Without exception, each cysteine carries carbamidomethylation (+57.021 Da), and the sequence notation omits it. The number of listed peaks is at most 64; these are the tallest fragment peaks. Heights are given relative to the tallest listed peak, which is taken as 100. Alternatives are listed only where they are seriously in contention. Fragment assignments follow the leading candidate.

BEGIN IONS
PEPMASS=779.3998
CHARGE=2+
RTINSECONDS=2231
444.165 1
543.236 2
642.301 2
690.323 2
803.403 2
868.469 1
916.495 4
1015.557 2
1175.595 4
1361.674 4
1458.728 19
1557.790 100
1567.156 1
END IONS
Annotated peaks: 1557.790 parent | 1458.728 y12 | 1361.674 y11 | 1175.595 y10 | 916.495 y8 | 1015.557 y9 | 803.403 y7 | 690.323 y6 | 543.236 b4 | 642.301 b5 | 444.165 internal PWC | 868.469 b7
Peptide: VPWCVILGEDELK (99%)
PTMs: only the fixed ones | Elemental formula: C71H112N16O21S | Calculated mass: 1556.7909 Da | Mass error: -3.7 ppm | Matched intensity: 99% | Bond coverage: 7 of 12 | Source protein: Histidine--tRNA ligase, mitochondrial (PDIGIT_LOCUS773, A0A9W4U3L9) | Protein's organism: Periconia digitata | Observed mass: 1556.785 Da | Order not shown by the fragments: G8-K13

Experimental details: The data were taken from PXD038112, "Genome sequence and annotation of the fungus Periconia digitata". Organism of origin: Periconia digitata. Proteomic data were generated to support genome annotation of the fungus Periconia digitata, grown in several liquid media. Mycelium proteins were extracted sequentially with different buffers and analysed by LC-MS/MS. Recorded for this sample: strain: Y3 (CNCM I-4278); material: mycelium. The proteins were cleaved with trypsin. Acquired on timsTOF Pro.